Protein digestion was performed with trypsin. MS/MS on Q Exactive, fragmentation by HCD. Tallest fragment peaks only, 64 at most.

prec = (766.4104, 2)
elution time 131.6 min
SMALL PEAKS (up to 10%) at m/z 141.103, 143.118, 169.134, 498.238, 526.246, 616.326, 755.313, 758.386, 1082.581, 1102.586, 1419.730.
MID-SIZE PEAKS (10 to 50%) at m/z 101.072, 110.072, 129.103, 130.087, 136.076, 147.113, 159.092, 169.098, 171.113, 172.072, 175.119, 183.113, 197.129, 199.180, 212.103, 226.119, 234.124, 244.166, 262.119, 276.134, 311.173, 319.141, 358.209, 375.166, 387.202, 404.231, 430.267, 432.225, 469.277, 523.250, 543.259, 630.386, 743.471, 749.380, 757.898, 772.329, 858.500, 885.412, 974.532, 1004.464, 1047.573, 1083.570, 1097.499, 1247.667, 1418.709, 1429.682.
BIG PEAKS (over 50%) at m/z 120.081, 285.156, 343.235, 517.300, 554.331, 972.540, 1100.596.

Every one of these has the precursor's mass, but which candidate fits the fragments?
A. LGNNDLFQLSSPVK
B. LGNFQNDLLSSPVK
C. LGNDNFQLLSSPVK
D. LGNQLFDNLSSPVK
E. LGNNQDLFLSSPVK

Final answer: B, LGNFQNDLLSSPVK. Matched b and y ions: 9 for A, 13 for B, 10 for C, 9 for D and 9 for E.

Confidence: very high
Assignments: immonium Q = 101.072, immonium F = 120.081, y1-H2O = 129.103, y1-NH3 = 130.087, a2 = 143.118, y1 = 147.113, int. PV-CO = 169.134, b2 = 171.113, int. GN = 172.072, int. PV = 197.129, int. NF-CO = 234.124, int. NF = 262.119, int. FQ = 276.134, b3 = 285.156, int. GNF = 319.141, y3 = 343.235, a4 = 404.231, y4 = 430.267, b4 = 432.225, y5 = 517.300, b5-NH3 = 543.259, y6 = 630.386, y7 = 743.471, precursor-NH3++ = 757.898, b7-NH3 = 772.329, y8 = 858.500, b8-NH3 = 885.412, y9 = 972.540, y10-H2O = 1082.581, y10-NH3 = 1083.570, y10 = 1100.596, y11 = 1247.667